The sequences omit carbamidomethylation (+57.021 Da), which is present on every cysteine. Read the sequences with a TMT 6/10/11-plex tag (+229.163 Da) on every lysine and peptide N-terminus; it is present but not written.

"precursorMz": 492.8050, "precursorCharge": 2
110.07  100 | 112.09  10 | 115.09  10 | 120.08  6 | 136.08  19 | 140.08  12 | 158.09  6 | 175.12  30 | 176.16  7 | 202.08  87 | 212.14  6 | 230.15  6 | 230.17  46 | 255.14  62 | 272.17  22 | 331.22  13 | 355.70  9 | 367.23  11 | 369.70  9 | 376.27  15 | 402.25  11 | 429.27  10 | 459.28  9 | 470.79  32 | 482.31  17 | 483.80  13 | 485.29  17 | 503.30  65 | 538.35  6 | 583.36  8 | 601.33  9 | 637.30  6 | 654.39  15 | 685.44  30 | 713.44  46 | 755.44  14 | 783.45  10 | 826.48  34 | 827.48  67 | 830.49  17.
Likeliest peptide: TATPIPR 98%
PTMs: only the fixed ones | Chemical formula: C41[13C]4H78N11[15N]O12 | Precursor mass error: -1.2 ppm | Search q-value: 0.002 | Termini: one end was not made by the enzyme | Order not fixed by the main ion series: P4-I5
Assignments: 503.30: b3, 255.14: y2-NH3, 713.44: b5, 230.17: tag ion, 175.12: y1, 685.44: a5, 272.17: y2, 482.31: y4, 485.29: b3-H2O, 654.39: y6, 331.22: b1, 483.80: p-H2O^2, 402.25: b2, 112.09: immonium R-NH3, 583.36: y5, 158.09: y1-NH3

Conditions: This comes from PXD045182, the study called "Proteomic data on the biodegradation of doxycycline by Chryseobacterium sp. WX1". The sample was taken from Chryseobacterium sp. P567. Recorded for this sample: strain: WX1; material: cells; time: 24 h; medium: doxycycline degradation medium. The digest was prepared with trypsin. Which instrument and fragmentation? Orbitrap Exploris 480 and HCD.